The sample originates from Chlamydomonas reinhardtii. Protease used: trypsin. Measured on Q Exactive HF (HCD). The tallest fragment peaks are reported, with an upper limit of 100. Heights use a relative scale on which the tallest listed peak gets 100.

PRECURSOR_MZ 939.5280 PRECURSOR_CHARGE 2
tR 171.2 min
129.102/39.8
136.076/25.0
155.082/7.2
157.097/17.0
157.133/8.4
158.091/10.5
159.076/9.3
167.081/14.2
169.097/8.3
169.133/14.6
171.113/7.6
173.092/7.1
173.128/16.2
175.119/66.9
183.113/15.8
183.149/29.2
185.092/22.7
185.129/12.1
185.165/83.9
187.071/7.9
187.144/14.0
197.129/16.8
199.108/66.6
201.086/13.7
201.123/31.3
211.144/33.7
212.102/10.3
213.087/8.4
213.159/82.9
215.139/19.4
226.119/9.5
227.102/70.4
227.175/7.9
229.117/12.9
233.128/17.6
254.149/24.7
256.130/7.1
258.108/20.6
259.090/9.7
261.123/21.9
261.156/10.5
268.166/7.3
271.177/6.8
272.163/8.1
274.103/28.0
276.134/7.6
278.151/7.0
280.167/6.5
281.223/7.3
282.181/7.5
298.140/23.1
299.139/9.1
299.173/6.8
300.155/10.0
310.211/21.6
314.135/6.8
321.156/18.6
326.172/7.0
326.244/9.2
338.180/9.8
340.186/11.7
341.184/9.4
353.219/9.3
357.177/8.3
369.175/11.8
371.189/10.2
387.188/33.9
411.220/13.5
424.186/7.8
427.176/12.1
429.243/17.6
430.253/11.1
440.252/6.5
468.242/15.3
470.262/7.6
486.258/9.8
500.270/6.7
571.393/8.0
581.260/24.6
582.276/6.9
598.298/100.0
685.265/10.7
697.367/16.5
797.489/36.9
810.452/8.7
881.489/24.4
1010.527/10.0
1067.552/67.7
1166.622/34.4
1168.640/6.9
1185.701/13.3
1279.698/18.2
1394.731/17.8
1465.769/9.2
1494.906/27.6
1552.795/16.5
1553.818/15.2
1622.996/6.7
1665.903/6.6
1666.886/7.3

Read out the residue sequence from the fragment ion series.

The uncharged mass of the precursor at m/z 939.5280 (2+) is 1877.041 Da.

y-ion ladder, read starting at the C-terminus, from H2O plus a proton (19.018):
y1 175.119: +156.101 = R
y2 338.180: +163.061 = Y
y4 598.298: +260.118 = possibly L/I + M(+15.99), or P + Y
y5 697.367: +99.069 = V
y6 810.452: +113.085 = L/I
y7 881.489: +71.037 = A
y8 1010.527: +129.038 = E
y9 1067.552: +57.025 = G
y10 1166.622: +99.070 = V
y11 1279.698: +113.076 = L/I
y12 1394.731: +115.033 = D
y13 1465.769: +71.038 = A
y14 1552.795: +87.026 = S
End of the y ladder to MH+: 325.25 = a gap of unknown composition

b ladder (N-terminus first), start = proton (1.007):
b2 213.159: +212.152 = possibly L/I + V
b3 326.244: +113.085 = L/I

These singly charged ions give only part of the sequence: [gap 212.152]LSADLVGEALV[gap 260.118]YR. L is written for L/I.

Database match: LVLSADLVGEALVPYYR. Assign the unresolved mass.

LV accounts for the 212.152 gap (calc. 212.152).
PY accounts for the 260.118 gap (calc. 260.116).
Calculated mass 1877.030 Da; observed 1877.041 Da.

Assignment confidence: 99%
Fragment assignments: y4 at 598.298, a2 at 185.165, b2 at 213.159, y9 at 1067.552, y1 at 175.119, y10 at 1166.622, int. LSAD at 387.188, int. SAD at 274.103, imm(Y) at 136.076, y7 at 881.489, int. LVP at 310.211, int. GEA at 258.108, y2-NH3 at 321.156, y11 at 1279.698, y12 at 1394.731, y14 at 1552.795, y5 at 697.367, y1-NH3 at 158.091, int. GEAL at 371.189, int. ADL at 300.155, y8 at 1010.527, y2 at 338.180, y13 at 1465.769, b3 at 326.244, y6 at 810.452, int. VGEA at 357.177, int. PYY at 424.186